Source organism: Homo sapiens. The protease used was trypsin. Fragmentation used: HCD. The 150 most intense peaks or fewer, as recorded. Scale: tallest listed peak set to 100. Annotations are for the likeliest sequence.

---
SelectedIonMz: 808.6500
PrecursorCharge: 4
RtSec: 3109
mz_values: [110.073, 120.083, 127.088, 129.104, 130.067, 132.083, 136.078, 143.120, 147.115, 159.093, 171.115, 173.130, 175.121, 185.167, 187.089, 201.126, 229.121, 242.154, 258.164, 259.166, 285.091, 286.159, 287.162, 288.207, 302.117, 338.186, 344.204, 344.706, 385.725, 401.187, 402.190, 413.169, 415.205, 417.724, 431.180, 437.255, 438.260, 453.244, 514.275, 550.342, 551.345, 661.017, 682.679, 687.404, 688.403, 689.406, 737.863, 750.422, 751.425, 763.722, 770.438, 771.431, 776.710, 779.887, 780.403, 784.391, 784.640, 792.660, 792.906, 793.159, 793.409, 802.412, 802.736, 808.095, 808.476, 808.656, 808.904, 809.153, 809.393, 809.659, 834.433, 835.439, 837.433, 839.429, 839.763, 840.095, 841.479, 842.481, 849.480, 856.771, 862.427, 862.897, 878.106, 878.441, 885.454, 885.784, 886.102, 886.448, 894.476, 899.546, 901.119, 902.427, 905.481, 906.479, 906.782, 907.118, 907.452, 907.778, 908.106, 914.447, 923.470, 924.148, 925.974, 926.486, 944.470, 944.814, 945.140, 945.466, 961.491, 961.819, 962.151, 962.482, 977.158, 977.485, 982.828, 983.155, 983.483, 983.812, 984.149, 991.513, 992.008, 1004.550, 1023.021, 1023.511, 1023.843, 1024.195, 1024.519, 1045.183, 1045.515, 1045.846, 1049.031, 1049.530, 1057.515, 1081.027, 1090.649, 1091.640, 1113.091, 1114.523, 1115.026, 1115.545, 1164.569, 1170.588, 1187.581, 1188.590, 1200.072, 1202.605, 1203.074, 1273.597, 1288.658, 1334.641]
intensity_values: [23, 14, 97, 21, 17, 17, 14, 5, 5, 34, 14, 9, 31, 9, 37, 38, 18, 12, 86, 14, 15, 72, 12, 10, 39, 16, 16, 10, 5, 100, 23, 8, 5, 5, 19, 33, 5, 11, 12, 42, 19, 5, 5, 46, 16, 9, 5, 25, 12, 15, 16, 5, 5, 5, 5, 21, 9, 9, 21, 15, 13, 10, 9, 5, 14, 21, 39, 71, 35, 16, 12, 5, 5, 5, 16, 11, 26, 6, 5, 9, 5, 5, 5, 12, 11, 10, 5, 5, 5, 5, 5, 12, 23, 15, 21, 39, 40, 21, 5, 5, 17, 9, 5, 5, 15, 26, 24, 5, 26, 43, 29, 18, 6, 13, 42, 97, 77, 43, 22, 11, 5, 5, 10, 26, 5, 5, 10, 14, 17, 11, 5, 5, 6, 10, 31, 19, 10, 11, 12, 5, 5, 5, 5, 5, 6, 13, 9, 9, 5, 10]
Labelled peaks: [(175.121, "y1"), (338.186, "y2"), (437.255, "y3"), (550.342, "y4"), (687.404, "y5"), (344.204, "y5++"), (834.433, "y6"), (417.724, "y6++"), (905.481, "y7"), (453.244, "y7++"), (1004.550, "y8"), (925.974, "y15++"), (1023.021, "y17++"), (839.429, "y21+++"), (906.782, "y23+++"), (944.470, "y24+++"), (982.828, "y25+++"), (286.159, "b2"), (401.187, "b3"), (514.275, "b4"), (1187.581, "b10"), (1114.523, "b19++"), (770.438, "y6-CH4SO"), (385.725, "y6-CH4SO++"), (841.479, "y7-CH4SO"), (258.164, "a2"), (792.660, "p-CH4SO++++"), (808.656, "p++++"), (242.154, "internal-AVA"), (415.205, "internal-WDL"), (431.180, "internal-DLSD"), (110.073, "H immonium"), (120.083, "F immonium"), (136.078, "Y immonium"), (159.093, "W immonium"), (259.166, "a2 isotope"), (287.162, "b2 isotope"), (344.706, "y5++ isotope"), (402.190, "b3 isotope"), (438.260, "y3 isotope"), (551.345, "y4 isotope"), (688.403, "y5 isotope"), (689.406, "y5 2nd isotope"), (792.906, "p-CH4SO++++ isotope"), (793.159, "p-CH4SO++++ 2nd isotope"), (793.409, "p-CH4SO++++ 3rd isotope"), (808.904, "p++++ isotope"), (809.153, "p++++ 2nd isotope"), (835.439, "y6 isotope"), (842.481, "y7-CH4SO isotope"), (906.479, "y7 isotope"), (907.118, "y23+++ isotope"), (907.452, "y23+++ 2nd isotope"), (907.778, "y23+++ 3rd isotope"), (983.155, "y25+++ isotope"), (983.483, "y25+++ 2nd isotope"), (983.812, "y25+++ 3rd isotope"), (1115.026, "b19++ isotope"), (1188.590, "b10 isotope")]
Candidates:
1. VWDLSDIDKDGHLDRDEFAVAM(+15.99)HLVYR	0.99
Mods: oxidation on M22
Monoisotopic mass: 3230.5455 Da
Share of listed intensity explained: 55%
Source protein: Epidermal growth factor receptor substrate 15-like 1 (EPS15L1, Q9UBC2)
Position in protein: 167-193